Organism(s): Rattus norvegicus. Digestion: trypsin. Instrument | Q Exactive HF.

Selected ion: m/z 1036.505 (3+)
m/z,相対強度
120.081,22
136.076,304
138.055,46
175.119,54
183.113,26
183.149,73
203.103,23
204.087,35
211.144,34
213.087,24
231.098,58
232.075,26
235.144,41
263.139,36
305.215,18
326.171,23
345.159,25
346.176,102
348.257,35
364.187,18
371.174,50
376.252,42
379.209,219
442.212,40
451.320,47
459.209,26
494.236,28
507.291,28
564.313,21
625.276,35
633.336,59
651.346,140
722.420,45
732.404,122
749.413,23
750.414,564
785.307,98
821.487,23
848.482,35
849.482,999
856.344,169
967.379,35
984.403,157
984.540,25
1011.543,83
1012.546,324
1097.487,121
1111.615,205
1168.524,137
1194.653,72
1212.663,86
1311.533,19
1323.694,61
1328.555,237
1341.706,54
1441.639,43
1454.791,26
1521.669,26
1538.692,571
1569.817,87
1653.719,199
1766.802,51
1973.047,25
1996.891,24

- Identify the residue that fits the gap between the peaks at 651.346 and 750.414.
  Taking the difference yields 99.068, in agreement with valine (V), residue mass 99.068.

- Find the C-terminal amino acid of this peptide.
  Arginine (R).

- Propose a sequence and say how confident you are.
  (+304.21)-AMGSVVYVTEIDPIC(+57.02)ALQAC(+57.02)MDGFR - very strong

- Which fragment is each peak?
  imm F (120.081); imm Y (136.076); y1 (175.119); int(PI-CO) (183.149); int(TE-CO) (203.103); int(PI) (211.144); int(DP) (213.087); int(TE) (231.098); int(C(+57.02)A) (232.075); int(VY-CO) (235.144); int(VY) (263.139); whole tag (305.215); int(IDP) (326.171); int(IC(+57.02)A) (345.159); int(YVT-H2O) (346.176); a1 (348.257); int(YVT) (364.187); int(PIC(+57.02)) (371.174); b1 (376.252); y3 (379.209); int(PIC(+57.02)A) (442.212); int(TEID) (459.209); y4 (494.236); b2 (507.291); b3 (564.313); y5 (625.276); b4-H2O (633.336); b4 (651.346); a5 (722.420); b5-H2O (732.404); b5 (750.414); y6 (785.307); a6 (821.487); b6 (849.482); y7 (856.344); y8-NH3 (967.379); y8 (984.403); b7 (1012.546); y9 (1097.487); b8 (1111.615); y10 (1168.524); b9-H2O (1194.653); b9 (1212.663); y11-NH3 (1311.533); b10-H2O (1323.694); y11 (1328.555); b10 (1341.706); y12 (1441.639); b11 (1454.791); y13-NH3 (1521.669); y13 (1538.692); b12 (1569.817); y14 (1653.719); y15 (1766.802); y17 (1996.891)

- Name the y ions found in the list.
  y1, y3, y4, y5, y6, y7, y8, y9, y10, y11, y12, y13, y14, y15 and y17.

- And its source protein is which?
  Adenosylhomocysteinase-like 2 (Ahcyl2, A0A8I6ABA9), residues 451 to 475.

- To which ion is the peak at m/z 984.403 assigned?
  m/z 984.403 is y8: the last 8 residues (QACMDGFR), charge 1+.

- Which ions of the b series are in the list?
  b1, b2, b3, b4, b5, b6, b7, b8, b9, b10, b11 and b12.